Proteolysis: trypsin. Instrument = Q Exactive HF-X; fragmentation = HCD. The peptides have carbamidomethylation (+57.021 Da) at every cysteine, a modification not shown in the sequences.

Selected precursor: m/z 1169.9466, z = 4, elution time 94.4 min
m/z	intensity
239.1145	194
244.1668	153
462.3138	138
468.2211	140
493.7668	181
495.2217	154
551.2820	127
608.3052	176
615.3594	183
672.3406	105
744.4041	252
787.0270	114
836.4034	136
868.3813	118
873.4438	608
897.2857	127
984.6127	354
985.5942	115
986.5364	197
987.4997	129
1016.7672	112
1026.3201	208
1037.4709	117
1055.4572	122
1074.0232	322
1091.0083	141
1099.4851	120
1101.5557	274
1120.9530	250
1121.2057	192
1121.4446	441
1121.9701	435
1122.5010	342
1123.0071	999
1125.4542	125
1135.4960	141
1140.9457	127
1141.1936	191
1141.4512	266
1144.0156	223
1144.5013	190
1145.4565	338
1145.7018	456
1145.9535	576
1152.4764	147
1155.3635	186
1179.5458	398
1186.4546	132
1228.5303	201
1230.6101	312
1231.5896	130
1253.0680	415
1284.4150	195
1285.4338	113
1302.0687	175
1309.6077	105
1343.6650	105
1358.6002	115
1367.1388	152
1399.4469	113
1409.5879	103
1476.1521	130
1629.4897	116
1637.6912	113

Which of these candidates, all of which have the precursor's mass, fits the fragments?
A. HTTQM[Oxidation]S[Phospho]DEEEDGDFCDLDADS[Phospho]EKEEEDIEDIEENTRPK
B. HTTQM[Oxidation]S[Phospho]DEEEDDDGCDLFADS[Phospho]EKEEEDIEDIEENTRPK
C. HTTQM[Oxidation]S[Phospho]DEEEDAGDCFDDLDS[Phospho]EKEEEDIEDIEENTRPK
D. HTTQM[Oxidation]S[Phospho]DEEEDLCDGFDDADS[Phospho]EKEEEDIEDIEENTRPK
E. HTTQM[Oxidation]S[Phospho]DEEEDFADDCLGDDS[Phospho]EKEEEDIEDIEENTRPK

B.

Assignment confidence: probable, 90%
Other candidates: HTT[Phospho]QM[Oxidation]SDEEEDDDGCDLFADS[Phospho]EKEEEDIEDIEENTRPK (outside chance, 5%)
Assigned peaks, taking the likeliest candidate:
  873.44 y7+
  1145.95 precursor-H3PO4++++ 2nd isotope
  1145.70 precursor-H3PO4++++ isotope
  1253.07 y21-H3PO4++
  1179.55 y20-H3PO4++
  1145.46 precursor-H3PO4++++
  1230.61 y10+
  1101.56 y9+
  744.40 y6+
  1144.02 y19-H3PO4++
  1026.32 b8+
  1228.53 y20++
  986.54 y8+
  1284.42 b10+
  239.11 b2+
  1155.36 b9+
  615.36 y5+
  493.77 y8++
  1302.07 y21++
  244.17 y2+
  1367.14 y23-H3PO4++
  1135.50 y18++
  468.22 b4+
  1186.45 b10-H3PO4+
  551.28 y9++
  897.29 b7+
  868.38 y21+++
  1629.49 b13+
  1358.60 y22++
  1399.45 b11+
  1016.77 y25+++
  1343.67 y11+
  672.34 y11++
  1309.61 y22-H3PO4++